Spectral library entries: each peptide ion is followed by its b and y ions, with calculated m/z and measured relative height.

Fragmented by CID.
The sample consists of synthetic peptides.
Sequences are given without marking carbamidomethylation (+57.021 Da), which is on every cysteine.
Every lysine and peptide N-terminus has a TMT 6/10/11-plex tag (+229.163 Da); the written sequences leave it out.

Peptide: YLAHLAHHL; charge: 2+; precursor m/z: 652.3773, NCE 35
269.161 230 y2
357.710 30 b4^2
393.234 40 b1
406.220 100 y3
414.252 40 b5^2
449.771 70 b6^2
477.257 60 y4
506.318 50 b2
518.300 370 b7^2
577.355 120 b3
586.830 999 b8^2
590.341 50 y5
714.414 160 b4
727.400 40 y6
798.437 30 y7
827.498 250 b5
898.535 460 b6
911.521 30 y8
1035.594 410 b7

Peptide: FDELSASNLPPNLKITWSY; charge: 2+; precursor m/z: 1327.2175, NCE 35
377.239 20 b1
492.266 110 b2
621.308 100 b3
669.324 20 y5
734.392 100 b4
821.424 100 b5
881.490 40 y13^2
892.461 160 b6
960.525 30 y15^2
979.493 150 b7
993.059 310 b14^2
1026.582 90 y6
1049.601 280 b15^2
1081.588 10 y17^2
1093.536 490 b8
1100.125 200 b16^2
1139.666 50 y7
1193.165 120 b17^2
1206.620 789 b9
1236.681 170 b18^2
1253.709 90 y8
1303.673 70 b10
1350.762 60 y9
1447.815 999 y10
1514.769 30 b12
1560.899 100 y11
1627.853 10 b13
1674.942 30 y12
1761.974 90 y13
1833.011 30 y14
1985.111 20 b14

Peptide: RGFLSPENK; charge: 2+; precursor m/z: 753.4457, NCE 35
358.711 40 y4^2
376.276 260 y1
386.271 210 b1
443.293 20 b2
490.319 879 y2
508.790 30 b7^2
560.814 70 y8^2
565.811 130 b8^2
590.361 110 b3
619.361 40 y3
703.445 430 b4
716.414 999 y4
790.477 120 b5
803.446 529 y5
887.530 50 b6
916.530 190 y6
1016.573 799 b7
1063.599 80 y7
1120.620 849 y8
1130.616 200 b8

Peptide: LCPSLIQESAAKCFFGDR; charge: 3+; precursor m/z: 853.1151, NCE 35
343.254 120 b1
347.167 20 y3
494.236 40 y4
503.285 180 b2
579.800 30 y7^2
615.319 50 y8^2
641.304 50 y5
650.837 30 y9^2
687.370 90 b4
694.353 300 y10^2
758.874 50 y11^2
800.454 250 b5
801.335 210 y6
822.904 250 y12^2
879.005 230 b12^2
913.538 200 b6
935.988 30 y14^2
959.021 100 b13^2
979.504 70 y15^2
1028.030 569 y16^2
1032.555 110 b14^2
1041.596 90 b7
1106.089 60 b15^2
1108.046 519 y17^2
1134.600 40 b16^2
1158.593 60 y7
1170.639 130 b8
1192.113 999 b17^2
1229.630 80 y8
1257.671 20 b9
1300.667 50 y9
1328.708 40 b10
1387.699 60 y10
1399.745 20 b11
1516.742 30 y11
1644.800 30 y12
1757.884 10 y13